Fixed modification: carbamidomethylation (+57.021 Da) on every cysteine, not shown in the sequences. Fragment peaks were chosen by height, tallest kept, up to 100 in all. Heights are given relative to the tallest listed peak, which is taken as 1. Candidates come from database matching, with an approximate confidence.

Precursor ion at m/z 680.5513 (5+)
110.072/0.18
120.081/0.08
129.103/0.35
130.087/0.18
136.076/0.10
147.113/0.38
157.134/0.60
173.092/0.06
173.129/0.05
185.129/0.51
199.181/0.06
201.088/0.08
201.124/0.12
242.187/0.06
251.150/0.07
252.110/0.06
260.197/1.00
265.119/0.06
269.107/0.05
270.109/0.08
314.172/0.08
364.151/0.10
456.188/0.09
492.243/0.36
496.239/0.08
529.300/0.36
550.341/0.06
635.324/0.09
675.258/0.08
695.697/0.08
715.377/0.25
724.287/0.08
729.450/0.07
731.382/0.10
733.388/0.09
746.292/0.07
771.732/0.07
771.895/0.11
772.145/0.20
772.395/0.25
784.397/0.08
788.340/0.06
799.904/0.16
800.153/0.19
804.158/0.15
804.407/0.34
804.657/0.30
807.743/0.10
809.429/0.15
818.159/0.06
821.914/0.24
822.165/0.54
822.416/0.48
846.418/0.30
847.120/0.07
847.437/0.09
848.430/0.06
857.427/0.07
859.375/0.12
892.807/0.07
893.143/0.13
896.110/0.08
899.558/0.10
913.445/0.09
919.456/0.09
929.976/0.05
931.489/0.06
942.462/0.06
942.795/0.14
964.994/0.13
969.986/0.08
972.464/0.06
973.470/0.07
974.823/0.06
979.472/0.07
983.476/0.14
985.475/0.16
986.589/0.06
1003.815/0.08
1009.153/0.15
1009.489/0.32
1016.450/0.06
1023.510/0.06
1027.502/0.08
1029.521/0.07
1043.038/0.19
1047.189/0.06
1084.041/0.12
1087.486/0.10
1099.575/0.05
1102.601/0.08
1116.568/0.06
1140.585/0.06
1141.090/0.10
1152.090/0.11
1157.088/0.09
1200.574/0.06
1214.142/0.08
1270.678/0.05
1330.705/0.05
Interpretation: IAEYMNHLIDIGVAGFRLDASKHMWPGDIK picked at isotope +1 (0.90)
PTMs: none
Elemental formula: C154H237N41O42S2
Calculated monoisotopic mass: 3396.7111 Da
Explained intensity: 50%
Backbone bonds with an ion: 16 of 29
Neutral mass: 3397.720 Da (M+1 peak)
Explained peaks:
260.20  y2
157.13  a2
185.13  b2
147.11  y1
492.24  y8++
529.30  y5
129.10  y1-H2O
846.42  y7
715.38  y6
1043.04  y19++
110.07  imm(H)
130.09  y1-NH3
809.43  y22+++
983.48  y8
964.99  y17++
893.14  y24+++ M+1
859.38  b7
136.08  imm(Y)
364.15  internal-AEY
1157.09  y21++
456.19  internal-WPGD
635.32  y11++
733.39  y20+++
201.09  internal-AE
270.11  internal-PGD
695.70  y19+++
314.17  b3
120.08  imm(F)
847.12  y23+++
771.73  y21+++
973.47  b8 M+1
892.81  y24+++
251.15  internal-HL
242.19  y2-H2O
972.46  b8
173.09  internal-AE-CO
252.11  internal-NH
1200.57  b10
1099.58  y20++
269.11  internal-HM

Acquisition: Species: Homo sapiens. Peptides were produced with trypsin as the protease. Fragmentation | HCD.